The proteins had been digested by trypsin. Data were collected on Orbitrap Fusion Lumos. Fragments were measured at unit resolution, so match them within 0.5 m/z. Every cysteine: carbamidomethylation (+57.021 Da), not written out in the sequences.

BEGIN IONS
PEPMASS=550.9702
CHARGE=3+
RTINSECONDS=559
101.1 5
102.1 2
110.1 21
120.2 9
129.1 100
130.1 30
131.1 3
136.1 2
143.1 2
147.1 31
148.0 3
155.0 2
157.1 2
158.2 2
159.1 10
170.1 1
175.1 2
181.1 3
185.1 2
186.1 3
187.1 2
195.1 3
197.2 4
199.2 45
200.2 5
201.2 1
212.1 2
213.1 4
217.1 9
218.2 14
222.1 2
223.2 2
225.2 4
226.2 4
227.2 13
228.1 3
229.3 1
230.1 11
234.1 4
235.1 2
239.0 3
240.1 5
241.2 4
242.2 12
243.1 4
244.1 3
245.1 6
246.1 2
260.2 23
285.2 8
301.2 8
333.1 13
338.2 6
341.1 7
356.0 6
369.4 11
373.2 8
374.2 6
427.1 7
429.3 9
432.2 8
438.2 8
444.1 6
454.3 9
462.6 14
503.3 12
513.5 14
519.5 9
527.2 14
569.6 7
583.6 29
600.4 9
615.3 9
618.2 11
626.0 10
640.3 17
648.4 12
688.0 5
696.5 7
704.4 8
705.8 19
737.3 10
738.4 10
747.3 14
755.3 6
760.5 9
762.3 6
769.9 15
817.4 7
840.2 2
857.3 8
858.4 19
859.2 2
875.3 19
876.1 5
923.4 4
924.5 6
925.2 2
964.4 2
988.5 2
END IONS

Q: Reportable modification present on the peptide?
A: No modification to report.

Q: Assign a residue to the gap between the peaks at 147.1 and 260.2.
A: The step is 113.1; leucine or isoleucine (L/I) has residue mass 113.1 and matches it.

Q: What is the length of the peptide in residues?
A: The peptide is 14 residues long.

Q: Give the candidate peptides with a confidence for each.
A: IKDNAADWHNLILK [very strong]

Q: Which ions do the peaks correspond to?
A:
110.1  immonium H
129.1  y1-18
147.1  y1
159.1  immonium W
225.2  b2-17
242.2  b2
260.2  y2
369.4  y6^2
373.2  y3
454.3  b4-17
462.6  y7^2
513.5  y13^3
583.6  b10^2
600.4  y5
705.8  y12^2
737.3  y6
760.5  y13-18^2
769.9  y13^2